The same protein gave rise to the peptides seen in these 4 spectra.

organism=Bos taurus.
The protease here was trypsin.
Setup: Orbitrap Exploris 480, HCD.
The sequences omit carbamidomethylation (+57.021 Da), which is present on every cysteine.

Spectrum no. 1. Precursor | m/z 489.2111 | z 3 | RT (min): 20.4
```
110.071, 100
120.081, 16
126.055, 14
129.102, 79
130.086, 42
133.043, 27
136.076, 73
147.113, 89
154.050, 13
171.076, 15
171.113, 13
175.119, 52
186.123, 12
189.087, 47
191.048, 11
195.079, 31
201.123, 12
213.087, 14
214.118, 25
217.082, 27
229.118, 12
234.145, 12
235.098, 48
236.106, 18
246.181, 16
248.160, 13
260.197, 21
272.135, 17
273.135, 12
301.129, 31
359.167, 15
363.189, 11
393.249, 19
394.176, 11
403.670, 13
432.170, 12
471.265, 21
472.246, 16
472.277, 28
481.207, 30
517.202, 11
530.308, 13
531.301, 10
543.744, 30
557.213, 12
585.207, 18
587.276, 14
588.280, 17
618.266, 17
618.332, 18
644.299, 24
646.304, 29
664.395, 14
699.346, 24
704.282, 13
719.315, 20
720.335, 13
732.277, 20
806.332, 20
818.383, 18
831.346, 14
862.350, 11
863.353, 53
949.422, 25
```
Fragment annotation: 147.11 [y1 +K] | 234.15 [y2 +S] | 394.18 [y3 +C] | 481.21 [y4 +S] | 618.27 [y5 +H] | 719.32 [y6 +T] | 818.38 [y7 +V] | 949.42 [y8 +M] | 543.74 [y9++ +H] | 217.08 [b2 +SE] | 517.20 [b4 +YH] | 129.10 [y1-H2O] | 130.09 [y1-NH3] | 189.09 [a2] | 432.17 [int(YHM)] | 110.07 [H immonium] | 133.04 [C(cam) immonium] | 136.08 [Y immonium]
Candidates: {"SEYHMVTHSCSK": "high"}

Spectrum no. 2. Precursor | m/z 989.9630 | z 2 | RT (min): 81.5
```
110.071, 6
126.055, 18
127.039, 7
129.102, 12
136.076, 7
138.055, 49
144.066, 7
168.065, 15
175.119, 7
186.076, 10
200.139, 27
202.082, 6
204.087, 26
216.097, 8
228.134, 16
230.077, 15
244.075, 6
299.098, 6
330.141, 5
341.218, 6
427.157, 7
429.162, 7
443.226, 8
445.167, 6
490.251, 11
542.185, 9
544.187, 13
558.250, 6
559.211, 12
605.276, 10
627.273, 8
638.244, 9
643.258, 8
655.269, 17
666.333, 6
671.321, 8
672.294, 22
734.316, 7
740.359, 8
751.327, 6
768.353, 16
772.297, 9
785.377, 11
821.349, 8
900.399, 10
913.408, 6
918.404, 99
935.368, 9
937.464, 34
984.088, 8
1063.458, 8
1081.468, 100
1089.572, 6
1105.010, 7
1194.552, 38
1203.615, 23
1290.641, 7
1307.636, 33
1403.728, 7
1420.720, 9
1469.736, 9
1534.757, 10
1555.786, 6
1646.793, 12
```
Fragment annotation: 490.25 [y4] | 605.28 [y5 +D] | 734.32 [y6 +E] | 821.35 [y7 +S] | 918.40 [y8 +P] | 1081.47 [y9 +Y] | 1194.55 [y10 +I] | 1307.64 [y11 +L] | 1420.72 [y12 +L] | 1534.76 [y13 +N] | 230.08 [b2 +ND] | 445.17 [b4 +SQ] | 559.21 [b5 +N] | 672.29 [b6 +L] | 785.38 [b7 +L] | 129.10 [y1-H2O] | 900.40 [y8-H2O] | 1063.46 [y9-H2O] | 299.10 [b3-H2O] | 427.16 [b4-H2O] | 542.19 [b5-NH3] | 655.27 [b6-NH3] | 768.35 [b7-NH3] | 202.08 [a2] | 200.14 [int(NL-CO)] | 216.10 [int(SQ)] | 228.13 [int(NL)] | 330.14 [int(SQN)] | 341.22 [int(NLL)] | 429.16 [int(PSED)] | 443.23 [int(SQNL)] | 544.19 [int(PSEDD)] | 643.26 [int(PSEDDV)] | 136.08 [Y immonium]
Candidates: {"NDSQNLLIYPSEDDVEK": "high"}

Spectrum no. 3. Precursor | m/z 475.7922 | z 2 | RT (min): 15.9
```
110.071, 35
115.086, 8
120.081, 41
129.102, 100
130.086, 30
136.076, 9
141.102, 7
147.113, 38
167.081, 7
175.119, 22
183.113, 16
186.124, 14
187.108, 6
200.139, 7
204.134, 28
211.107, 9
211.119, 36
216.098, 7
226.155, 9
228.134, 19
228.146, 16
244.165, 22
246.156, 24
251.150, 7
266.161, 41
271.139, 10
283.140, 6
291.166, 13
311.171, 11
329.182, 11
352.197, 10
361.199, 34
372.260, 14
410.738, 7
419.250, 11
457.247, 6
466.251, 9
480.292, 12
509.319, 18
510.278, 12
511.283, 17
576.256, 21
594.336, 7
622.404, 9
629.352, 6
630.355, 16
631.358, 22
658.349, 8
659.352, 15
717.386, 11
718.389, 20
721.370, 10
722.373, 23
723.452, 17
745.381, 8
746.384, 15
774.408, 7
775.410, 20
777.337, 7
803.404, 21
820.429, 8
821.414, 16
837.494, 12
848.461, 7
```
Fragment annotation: 147.11 [y1 +K] | 244.17 [y2 +P] | 372.26 [y3 +K] | 509.32 [y4 +H] | 622.40 [y5 +I] | 723.45 [y6 +T] | 837.49 [y7 +N] | 419.25 [y7++] | 228.13 [b2 +LN] | 329.18 [b3 +T] | 129.10 [y1-H2O] | 130.09 [y1-NH3] | 226.16 [y2-H2O] | 410.74 [y7-NH3++] | 211.11 [b2-NH3] | 311.17 [b3-H2O] | 200.14 [a2] | 352.20 [int(TIH)] | 480.29 [int(TIHK)] | 110.07 [H immonium]
Candidates: {"LNTIHKPK": "high"}

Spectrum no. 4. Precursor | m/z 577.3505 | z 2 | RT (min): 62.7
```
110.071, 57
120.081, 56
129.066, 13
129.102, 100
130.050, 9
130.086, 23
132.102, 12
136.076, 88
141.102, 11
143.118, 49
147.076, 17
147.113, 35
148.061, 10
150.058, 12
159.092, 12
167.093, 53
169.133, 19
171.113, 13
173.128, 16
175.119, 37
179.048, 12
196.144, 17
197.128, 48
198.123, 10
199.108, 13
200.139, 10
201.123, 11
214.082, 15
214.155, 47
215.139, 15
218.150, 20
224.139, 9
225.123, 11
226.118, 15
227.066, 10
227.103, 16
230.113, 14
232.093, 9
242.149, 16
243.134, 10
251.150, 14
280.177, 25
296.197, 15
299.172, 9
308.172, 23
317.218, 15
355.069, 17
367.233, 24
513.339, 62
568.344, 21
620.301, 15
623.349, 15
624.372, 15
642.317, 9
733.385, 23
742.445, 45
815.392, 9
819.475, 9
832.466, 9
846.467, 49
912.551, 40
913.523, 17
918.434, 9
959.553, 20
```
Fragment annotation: 147.11 [y1 +K] | 218.15 [y2 +A] | 317.22 [y3 +V] | 513.34 [y5 +PV] | 742.45 [y7 +TQ] | 912.55 [y9 +GI] | 242.15 [b2 +QL] | 299.17 [b3 +G] | 129.10 [y1-H2O] | 130.09 [y1-NH3] | 200.14 [y2-H2O] | 201.12 [y2-NH3] | 624.37 [y6-NH3] | 224.14 [b2-H2O] | 225.12 [b2-NH3] | 623.35 [b6-H2O] | 819.48 [b8-H2O] | 214.16 [a2] | 568.34 [prec-H2O++] | 296.20 [int(PVV)] | 367.23 [int(PVVA)]
Candidates: {"QLGITQPVVAK": "high"}

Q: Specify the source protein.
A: Oxygen-regulated protein 1 (RP1, Q8MJ05).